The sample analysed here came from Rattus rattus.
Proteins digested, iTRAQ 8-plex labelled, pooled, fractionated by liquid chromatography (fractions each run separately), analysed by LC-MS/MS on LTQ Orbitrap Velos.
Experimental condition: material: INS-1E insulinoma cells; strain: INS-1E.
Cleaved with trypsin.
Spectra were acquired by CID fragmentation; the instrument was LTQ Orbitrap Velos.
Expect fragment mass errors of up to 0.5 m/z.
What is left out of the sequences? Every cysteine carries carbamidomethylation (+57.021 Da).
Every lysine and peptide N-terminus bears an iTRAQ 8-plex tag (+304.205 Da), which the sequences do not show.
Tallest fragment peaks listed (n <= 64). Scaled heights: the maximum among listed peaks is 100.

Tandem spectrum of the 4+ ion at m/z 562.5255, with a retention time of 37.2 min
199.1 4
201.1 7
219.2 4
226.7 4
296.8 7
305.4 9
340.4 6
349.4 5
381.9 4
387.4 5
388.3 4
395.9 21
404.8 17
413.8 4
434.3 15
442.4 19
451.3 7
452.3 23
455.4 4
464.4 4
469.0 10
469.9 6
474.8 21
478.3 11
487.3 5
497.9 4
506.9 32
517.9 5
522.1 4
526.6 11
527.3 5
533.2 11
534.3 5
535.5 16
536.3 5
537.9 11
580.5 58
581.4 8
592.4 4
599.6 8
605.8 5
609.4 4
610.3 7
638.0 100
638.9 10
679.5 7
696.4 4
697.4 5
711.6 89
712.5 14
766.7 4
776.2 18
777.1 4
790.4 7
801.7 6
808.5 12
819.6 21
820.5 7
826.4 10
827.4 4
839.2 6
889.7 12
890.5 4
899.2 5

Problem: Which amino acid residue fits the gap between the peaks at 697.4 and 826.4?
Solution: Measured gap 129.0 versus residue mass 129.0: a match to glutamate (E).

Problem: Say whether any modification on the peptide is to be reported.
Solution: Yes, this peptide has oxidation on M1 and oxidation on M11.

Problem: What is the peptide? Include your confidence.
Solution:
1. M(+15.99)TGSEFDFEEM(+15.99)KR, probability 99%

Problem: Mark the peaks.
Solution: 442.4 y(4)++, 452.3 b(1)+, 474.8 y(8)+++, 478.3 b(6)-H2O++, 506.9 y(5)++, 580.5 y(6)++, 592.4 b(3)-H2O+, 610.3 b(3)+, 638.0 y(7)++, 697.4 b(4)+, 711.6 y(8)++, 776.2 y(9)++, 808.5 b(5)-H2O+, 819.6 y(10)++, 826.4 b(5)+, 827.4 b(5)+ isotope

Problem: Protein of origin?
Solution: Rab GDP dissociation inhibitor beta (Gdi2, P50399, Rattus norvegicus), residues 424 to 436.